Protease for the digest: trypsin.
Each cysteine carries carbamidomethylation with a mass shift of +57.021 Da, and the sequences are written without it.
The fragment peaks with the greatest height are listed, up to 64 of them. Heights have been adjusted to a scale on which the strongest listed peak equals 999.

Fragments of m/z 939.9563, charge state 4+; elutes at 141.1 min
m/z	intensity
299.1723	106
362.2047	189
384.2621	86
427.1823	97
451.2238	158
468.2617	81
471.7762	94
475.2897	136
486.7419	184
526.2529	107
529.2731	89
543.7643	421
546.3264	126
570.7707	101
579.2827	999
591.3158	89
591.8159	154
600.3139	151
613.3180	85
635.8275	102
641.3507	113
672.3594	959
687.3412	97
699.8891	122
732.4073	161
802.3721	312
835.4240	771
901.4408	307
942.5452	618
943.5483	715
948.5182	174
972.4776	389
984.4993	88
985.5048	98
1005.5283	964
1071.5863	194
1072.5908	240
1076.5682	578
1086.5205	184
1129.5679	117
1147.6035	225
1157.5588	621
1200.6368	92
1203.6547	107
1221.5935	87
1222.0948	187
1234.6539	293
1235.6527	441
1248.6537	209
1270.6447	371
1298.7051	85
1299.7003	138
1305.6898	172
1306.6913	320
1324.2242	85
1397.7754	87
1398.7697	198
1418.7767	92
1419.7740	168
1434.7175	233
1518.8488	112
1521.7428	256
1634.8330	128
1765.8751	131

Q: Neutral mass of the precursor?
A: 3755.796 Da, from (m/z − 1.00728) × 4.

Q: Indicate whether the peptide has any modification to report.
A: Nope.

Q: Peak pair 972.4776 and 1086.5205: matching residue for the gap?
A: The spacing of 114.0429 matches asparagine (N), whose residue mass is 114.0429.

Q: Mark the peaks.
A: y6 = 672.3594 | y7 = 835.4240 | y9 = 1005.5283 | y10 = 1076.5682 | y11 = 1147.6035 | y12 = 1248.6537 | y14 = 1434.7175 | y15 = 1521.7428 | y16 = 1634.8330 | y17 = 1765.8751 | b5 = 529.2731 | b6 = 600.3139 | b7 = 687.3412 | b8 = 802.3721 | b9 = 901.4408 | b9^2 = 451.2238 | b10 = 972.4776 | b10^2 = 486.7419 | b11 = 1086.5205 | b11^2 = 543.7643 | b12 = 1157.5588 | b12^2 = 579.2827 | b13 = 1270.6447 | b13^2 = 635.8275 | b12-17^2 = 570.7707 | a12 = 1129.5679 | internal NAI = 299.1723 | internal PEEA = 427.1823 | internal PEEAV = 526.2529

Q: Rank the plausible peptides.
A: ATRAEASDVANAIYDGTDAVMLSGETAAGLYPEEAVK
ID confidence: firm
Next best: -

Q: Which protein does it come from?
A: Pyruvate kinase (pyk, Q99TG5), residues 289 to 325.